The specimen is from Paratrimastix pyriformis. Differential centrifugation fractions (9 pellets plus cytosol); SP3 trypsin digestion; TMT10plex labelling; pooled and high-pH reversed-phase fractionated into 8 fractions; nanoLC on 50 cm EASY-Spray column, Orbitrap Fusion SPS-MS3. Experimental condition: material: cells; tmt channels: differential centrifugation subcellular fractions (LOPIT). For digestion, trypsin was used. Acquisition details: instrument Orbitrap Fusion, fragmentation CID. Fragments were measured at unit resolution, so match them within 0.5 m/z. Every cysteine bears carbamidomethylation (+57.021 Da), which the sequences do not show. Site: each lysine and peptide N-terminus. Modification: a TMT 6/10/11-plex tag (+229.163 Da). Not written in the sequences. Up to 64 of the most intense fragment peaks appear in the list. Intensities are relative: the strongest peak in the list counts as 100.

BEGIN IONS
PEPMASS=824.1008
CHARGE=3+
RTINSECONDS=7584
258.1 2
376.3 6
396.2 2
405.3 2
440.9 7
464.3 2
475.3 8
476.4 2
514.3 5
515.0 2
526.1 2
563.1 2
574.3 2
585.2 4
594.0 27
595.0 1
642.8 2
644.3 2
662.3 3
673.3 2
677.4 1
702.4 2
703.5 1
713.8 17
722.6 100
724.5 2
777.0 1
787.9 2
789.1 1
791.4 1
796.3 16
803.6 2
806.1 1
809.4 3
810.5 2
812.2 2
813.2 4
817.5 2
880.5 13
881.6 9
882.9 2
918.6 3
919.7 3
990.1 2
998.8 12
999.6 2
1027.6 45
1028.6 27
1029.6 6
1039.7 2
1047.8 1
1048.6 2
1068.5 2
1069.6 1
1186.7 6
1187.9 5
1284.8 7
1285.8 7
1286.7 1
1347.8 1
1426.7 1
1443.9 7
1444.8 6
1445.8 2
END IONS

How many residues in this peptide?
18 residues in total.

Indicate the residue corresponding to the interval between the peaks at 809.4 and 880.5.
The distance between the peaks is 71.1, which fits the residue mass of alanine (A), 71.0.

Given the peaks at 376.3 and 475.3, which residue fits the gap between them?
Observed difference: 99.0. Matching residue: valine (V). Residue mass: 99.1.

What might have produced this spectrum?
YAPTFAFPCPGNTDQVVK
Match confidence: 0.99

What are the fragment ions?
376.3  y1 +K
475.3  y2 +V
918.6  y6
1186.7  y9 +PGN
594.0  y9^2+
1443.9  y11 +PC
722.6  y11^2+
796.3  y12^2+ +F
662.3  b4
809.4  b5 +F
880.5  b6 +A
440.9  b6^2+
1027.6  b7 +F
514.3  b7^2+
1284.8  b9 +PC
998.8  b16^2+
713.8  y11-NH3^2+ or y11-H2O^2+
476.4  y2 M+1
810.5  b5 M+1
881.6  b6 M+1
1028.6  b7 M+1
1187.9  y9 M+1
1285.8  b9 M+1
1444.8  y11 M+1

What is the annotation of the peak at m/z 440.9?
m/z 440.9 is due to b6^2+, that is, the first 6 residues (YAPTFA), charge 2+.

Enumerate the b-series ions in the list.
b4, b5, b6, b7, b9 and b16.

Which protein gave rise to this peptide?
Vacuolar protein sorting protein vps66 (PAPYR_4322, A0ABQ8UMA7), residues 126 to 143.